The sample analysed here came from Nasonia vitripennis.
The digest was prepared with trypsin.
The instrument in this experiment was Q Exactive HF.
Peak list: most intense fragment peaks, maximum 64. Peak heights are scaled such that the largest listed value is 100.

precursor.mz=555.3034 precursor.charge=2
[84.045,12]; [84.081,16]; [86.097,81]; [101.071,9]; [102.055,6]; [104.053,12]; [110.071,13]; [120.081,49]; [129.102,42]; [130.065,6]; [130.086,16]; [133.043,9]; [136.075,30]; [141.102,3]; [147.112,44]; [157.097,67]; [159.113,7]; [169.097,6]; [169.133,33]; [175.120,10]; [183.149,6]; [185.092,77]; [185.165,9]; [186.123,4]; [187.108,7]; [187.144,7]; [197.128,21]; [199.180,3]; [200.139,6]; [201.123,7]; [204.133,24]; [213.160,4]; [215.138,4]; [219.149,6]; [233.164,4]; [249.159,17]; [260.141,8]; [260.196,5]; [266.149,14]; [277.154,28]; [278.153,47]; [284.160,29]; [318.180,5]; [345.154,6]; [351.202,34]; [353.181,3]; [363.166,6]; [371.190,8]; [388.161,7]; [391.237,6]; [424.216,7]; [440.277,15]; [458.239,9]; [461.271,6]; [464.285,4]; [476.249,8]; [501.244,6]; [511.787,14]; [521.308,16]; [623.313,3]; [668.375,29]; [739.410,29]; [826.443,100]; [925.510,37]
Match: SPVSAFGLFGK
Certainty: confident
Calculated mass: 1108.5917 Da | Cleavages seen: 10 of 10
Labelled peaks: y8 (826.443), immonium L/I (86.097), b2 (185.092), a2 (157.097), immonium F (120.081), y1 (147.112), y1-H2O (129.102), y9 (925.510), y3 (351.202), int. PV-CO (169.133), y6 (668.375), y7 (739.410), b3 (284.160), y2 (204.133), int. PV (197.128), immonium K-NH3 (84.081), y1-NH3 (130.086), y5 (521.308), y10²⁺ (511.787), b3-H2O (266.149), b4 (371.190), y2-NH3 (187.108), b5-H2O (424.216), int. SAFG (363.166), int. FGL (318.180), y2-H2O (186.123), y4 (464.285), b4-H2O (353.181)